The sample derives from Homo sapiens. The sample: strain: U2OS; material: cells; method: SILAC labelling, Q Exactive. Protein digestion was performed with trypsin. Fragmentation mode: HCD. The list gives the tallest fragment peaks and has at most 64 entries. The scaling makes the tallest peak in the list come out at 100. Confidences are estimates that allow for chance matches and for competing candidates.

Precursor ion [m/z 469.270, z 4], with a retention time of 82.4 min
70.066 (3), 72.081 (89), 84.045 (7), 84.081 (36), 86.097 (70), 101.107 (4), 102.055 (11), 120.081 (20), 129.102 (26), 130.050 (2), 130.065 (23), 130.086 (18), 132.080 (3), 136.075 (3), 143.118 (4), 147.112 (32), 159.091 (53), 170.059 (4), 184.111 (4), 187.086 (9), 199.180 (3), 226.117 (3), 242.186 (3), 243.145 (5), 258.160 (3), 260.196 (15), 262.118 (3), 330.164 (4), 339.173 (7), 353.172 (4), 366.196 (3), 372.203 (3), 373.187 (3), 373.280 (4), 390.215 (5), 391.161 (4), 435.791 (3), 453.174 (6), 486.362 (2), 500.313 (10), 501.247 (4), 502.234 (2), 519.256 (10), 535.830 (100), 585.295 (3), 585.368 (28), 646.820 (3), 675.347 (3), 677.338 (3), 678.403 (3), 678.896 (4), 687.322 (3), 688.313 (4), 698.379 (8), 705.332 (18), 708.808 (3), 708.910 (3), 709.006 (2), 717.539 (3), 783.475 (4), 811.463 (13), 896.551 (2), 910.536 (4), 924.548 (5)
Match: KNFEWVAERVELLLK
Confidence: almost certain
Molecular formula: C88H140N22O23; Source protein: Bifunctional phosphoribosylaminoimidazole carboxylase/phosphoribosylaminoimidazole succinocarboxamide synthetase (PAICS, P22234); Location: 247-261; Observed mass: 1873.051 Da; Order taken from the database: K1-N2, R9-E11
Peak assignments:
y1: 147.11
y2: 260.20
y3: 373.28
y4: 486.36
y7(2+): 435.79
y8(2+): 500.31
y9(2+): 535.83
y10(2+): 585.37
y11(2+): 678.40
b2: 243.15
b3: 390.22
b4: 519.26
b5: 705.33
b5(2+): 353.17
y1-H2O: 129.10
y1-NH3: 130.09
y2-H2O: 242.19
b2-NH3: 226.12
b3-H2O: 372.20
b3-NH3: 373.19
b4-H2O: 501.25
b4-NH3: 502.23
b5-H2O: 687.32
b5-NH3: 688.31
a1: 101.11
a5: 677.34
internal NF: 262.12
internal NFE: 391.16
immonium V: 72.08
immonium E-H2O: 84.05
immonium K-NH3: 84.08
immonium L/I: 86.10
immonium E: 102.06
immonium F: 120.08
immonium W: 159.09